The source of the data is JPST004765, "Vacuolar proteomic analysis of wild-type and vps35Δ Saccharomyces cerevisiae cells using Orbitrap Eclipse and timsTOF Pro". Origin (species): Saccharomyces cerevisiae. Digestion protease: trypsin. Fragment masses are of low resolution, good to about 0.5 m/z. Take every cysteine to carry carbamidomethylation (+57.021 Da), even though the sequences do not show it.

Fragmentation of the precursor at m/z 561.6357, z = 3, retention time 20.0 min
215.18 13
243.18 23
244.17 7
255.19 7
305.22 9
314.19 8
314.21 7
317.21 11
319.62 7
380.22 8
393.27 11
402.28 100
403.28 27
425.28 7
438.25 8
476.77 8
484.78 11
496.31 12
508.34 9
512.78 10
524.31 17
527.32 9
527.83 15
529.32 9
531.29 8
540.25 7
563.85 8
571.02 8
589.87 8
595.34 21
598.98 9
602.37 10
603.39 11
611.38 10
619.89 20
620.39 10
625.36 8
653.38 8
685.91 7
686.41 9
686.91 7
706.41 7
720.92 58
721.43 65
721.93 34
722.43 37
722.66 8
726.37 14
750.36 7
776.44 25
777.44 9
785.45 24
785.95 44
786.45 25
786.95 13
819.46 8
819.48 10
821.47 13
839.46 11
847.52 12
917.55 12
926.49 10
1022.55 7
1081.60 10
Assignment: LEAMLAHAMLSIPASK (99%)
PTMs: none; Formula: C74H127N19O21S2; Calculated monoisotopic mass: 1681.8895 Da; Mass error: -2.5 ppm; Bond coverage: 10 of 15; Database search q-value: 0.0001; Source protein: Chorismate synthase ARO2 (ARO2, P28777); Position in protein: 238-253; Organism: Saccharomyces cerevisiae; Precursor neutral mass: 1681.885 Da
Peaks accounted for: 215.18 a2; 243.18 b2; 305.22 y3; 314.19 b3; 402.28 y4; 403.28 y4 isotope; 484.78 b9 2+; 524.31 y15 3+; 527.83 y10 2+; 540.25 b5-H2O; 602.37 y6; 619.89 y12 2+; 720.92 y14 2+; 785.45 y15 2+; 819.48 b8-H2O; 917.55 y9; 1081.60 b10